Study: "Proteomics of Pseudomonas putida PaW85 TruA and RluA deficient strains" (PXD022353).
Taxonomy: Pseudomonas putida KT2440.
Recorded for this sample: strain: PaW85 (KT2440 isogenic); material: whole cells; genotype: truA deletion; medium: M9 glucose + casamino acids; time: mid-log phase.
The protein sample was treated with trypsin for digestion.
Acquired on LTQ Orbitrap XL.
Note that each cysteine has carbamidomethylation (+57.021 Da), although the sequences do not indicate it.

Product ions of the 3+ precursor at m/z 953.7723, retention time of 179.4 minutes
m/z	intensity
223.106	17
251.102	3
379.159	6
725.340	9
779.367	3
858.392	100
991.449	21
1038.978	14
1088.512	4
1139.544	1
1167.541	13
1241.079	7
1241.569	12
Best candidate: SYQFGTVFVDPPRAGMDPDTCELTR, 0.90
Formula: C124H187N33O41S2
Theoretical neutral mass: 2858.3004 Da
Share of listed intensity explained: 95%
Cleavages seen: 9 of 24
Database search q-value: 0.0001
Organism: Pseudomonas putida
Observed mass: 2858.295 Da
Order not fixed by the main ion series: S1-Y2, G5-T6, F8-D10, P12-D17, P18-D19, T20-R25
Fragment assignments:
- y15 2+, 858.392
- y8, 991.449
- a2, 223.106
- y18 2+, 1038.978
- y21 2+, 1167.541
- b11, 1241.569
- y22 2+, 1241.079
- b3, 379.159
- y19 2+, 1088.512
- b2, 251.102
- y6, 779.367